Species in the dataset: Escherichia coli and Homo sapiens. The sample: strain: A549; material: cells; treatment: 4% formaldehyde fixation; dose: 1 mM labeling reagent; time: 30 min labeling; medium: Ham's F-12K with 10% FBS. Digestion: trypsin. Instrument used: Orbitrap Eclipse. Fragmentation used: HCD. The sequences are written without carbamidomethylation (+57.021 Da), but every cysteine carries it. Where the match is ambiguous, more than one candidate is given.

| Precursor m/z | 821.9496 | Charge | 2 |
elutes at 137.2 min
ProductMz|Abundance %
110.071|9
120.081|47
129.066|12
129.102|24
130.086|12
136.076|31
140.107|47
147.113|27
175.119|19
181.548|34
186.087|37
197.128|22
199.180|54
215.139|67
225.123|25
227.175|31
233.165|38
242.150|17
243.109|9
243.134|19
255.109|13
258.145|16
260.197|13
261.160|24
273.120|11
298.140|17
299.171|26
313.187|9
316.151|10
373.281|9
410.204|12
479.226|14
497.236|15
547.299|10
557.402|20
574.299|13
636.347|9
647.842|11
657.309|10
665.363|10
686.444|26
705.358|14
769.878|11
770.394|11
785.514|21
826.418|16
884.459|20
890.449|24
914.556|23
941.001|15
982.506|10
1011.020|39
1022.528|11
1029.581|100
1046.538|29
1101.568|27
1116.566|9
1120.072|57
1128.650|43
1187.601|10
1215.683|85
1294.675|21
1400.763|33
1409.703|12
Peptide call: EIGQSVDEVEK[Propionyl]LIK [90%]
PTMs: propionylation on K11
Precursor error: +1.3 ppm
Explained intensity: 41%
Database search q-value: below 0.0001
Taxon: Homo sapiens
Peak annotations:
1029.581 → y8
1215.683 → y10
215.139 → a2
1128.650 → y9
1400.763 → y12
147.113 → y1
299.171 → int. IGQ
686.444 → y5
225.123 → b2-18
129.102 → y1-18
914.556 → y7
785.514 → y6
557.402 → y4
243.134 → b2
497.236 → b5-18
255.109 → int. GQS-18
260.197 → y2
410.204 → b4-18
130.086 → y1-17
273.120 → int. GQS
373.281 → y3